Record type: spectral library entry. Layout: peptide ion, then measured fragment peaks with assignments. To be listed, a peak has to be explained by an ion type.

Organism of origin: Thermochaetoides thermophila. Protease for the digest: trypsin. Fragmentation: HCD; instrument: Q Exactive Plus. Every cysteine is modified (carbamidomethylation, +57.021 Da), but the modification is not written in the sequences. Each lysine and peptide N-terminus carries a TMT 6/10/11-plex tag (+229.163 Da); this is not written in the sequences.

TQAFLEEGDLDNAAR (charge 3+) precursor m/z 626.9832
102.05 6 Imm-E
120.08 32 Imm-F
175.12 9 y1
215.14 4 LE-CO internal
230.17 5 whole tag
241.08 6 EE-H2O internal
243.13 7 LE internal
246.16 5 y2
259.09 5 EE internal
317.19 4 y3
331.22 3 b1
414.21 2 y4-NH3
431.23 27 y4
459.28 17 b2
502.32 8 a3
529.24 3 y5-NH3
530.31 72 b3
546.26 27 y5
649.39 13 a4
659.35 30 y6
677.38 100 b4
762.47 5 a5
774.37 14 y7
790.46 39 b5
831.39 50 y8
891.51 3 a6
919.51 22 b6
942.43 7 y9-H2O
960.44 27 y9
1071.47 8 y10-H2O
1089.48 18 y10
1202.57 5 y11
1220.60 5 b9
Probability correct: 0.99

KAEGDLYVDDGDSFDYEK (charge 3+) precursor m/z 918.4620
120.08 3 Imm-F
136.08 8 Imm-Y
230.17 17 whole tag
329.74 2 b2++
376.27 27 y1
394.26 8 b3++
403.11 2 DDGD internal
480.28 100 b5++
505.32 21 y2
536.82 54 b6++
587.43 5 b1
618.35 79 b7++
667.89 27 b8++
668.38 57 y3
725.40 41 b9++
782.92 42 b10++
783.41 62 y4
787.51 5 b3
802.43 3 b11-H2O++
811.43 7 b11++
859.94 3 b12-H2O++
868.94 32 b12++
903.45 8 b13-H2O++
912.46 27 b13++
930.48 21 y5
959.55 20 b5
977.48 2 b14-NH3++
999.50 2 y6-H2O
1017.51 26 y6
1034.50 3 b15-H2O++
1043.50 13 b15++
1072.64 13 b6
1132.54 6 y7
1189.56 19 y8
1207.71 3 a7
1235.70 11 b7
1304.58 11 y9
1334.77 3 b8
1419.61 15 y10
1449.80 2 b9
1518.68 3 y11
Probability correct: 0.99

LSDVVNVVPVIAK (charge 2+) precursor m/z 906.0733
169.13 2 VP-CO internal
197.13 3 VP internal
214.12 3 VN internal
230.17 33 whole tag
310.21 3 PVI internal
313.19 3 VVN internal
315.26 7 a1
343.25 12 b1
376.27 25 y1
430.28 7 b2
447.31 25 y2
545.31 55 b3
560.40 16 y3
616.38 3 a4
644.38 26 b4
659.46 2 y4
715.45 3 a5
743.45 25 b5
756.52 100 y5
829.50 6 a6
855.58 26 y6
857.49 43 b6
897.07 6 prec-H2O++
897.56 15 prec-NH3++
928.57 7 a7
954.65 8 y7
956.56 51 b7
1027.64 3 a8
1038.60 4 b8-NH3
1055.63 55 b8
1068.70 17 y8
1167.76 12 y9
1251.75 5 b10
1266.83 7 y10
1364.82 4 b11
1381.86 3 y11
1435.87 3 b12
1468.90 4 y12
Probability correct: 0.99

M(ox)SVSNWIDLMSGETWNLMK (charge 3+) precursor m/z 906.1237
159.09 35 Imm-W
230.17 48 whole tag
376.27 100 y1
507.31 56 y2
563.31 15 b3
620.40 30 y3
717.42 16 y4-NH3
734.44 51 y4
764.38 66 b5
920.52 36 y5
950.46 42 b6
1021.57 19 y6
1063.55 23 b7
1150.60 20 y7
1178.57 52 b8
1207.63 16 y8
1208.63 20 y8 13C
1291.65 29 b9
1294.66 23 y9
Probability correct: 0.99

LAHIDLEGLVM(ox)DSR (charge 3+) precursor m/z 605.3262
110.07 32 Imm-H
175.12 10 y1
230.17 22 whole tag
262.15 31 y2
276.18 29 b3++
343.25 7 b1
390.23 100 b5++
414.29 31 b2
446.77 11 b6++
511.30 11 b7++
523.36 8 a3
524.21 7 y4
539.81 23 b8++
551.35 50 b3
559.28 12 y5-CH4SO
623.28 6 y5
729.39 26 y7-CH4SO
779.46 10 b5
793.39 16 y7
858.43 18 y8-CH4SO
922.43 11 y8
971.52 10 y9-CH4SO
1086.54 15 y10-CH4SO
1150.54 9 y10
Probability correct: 0.99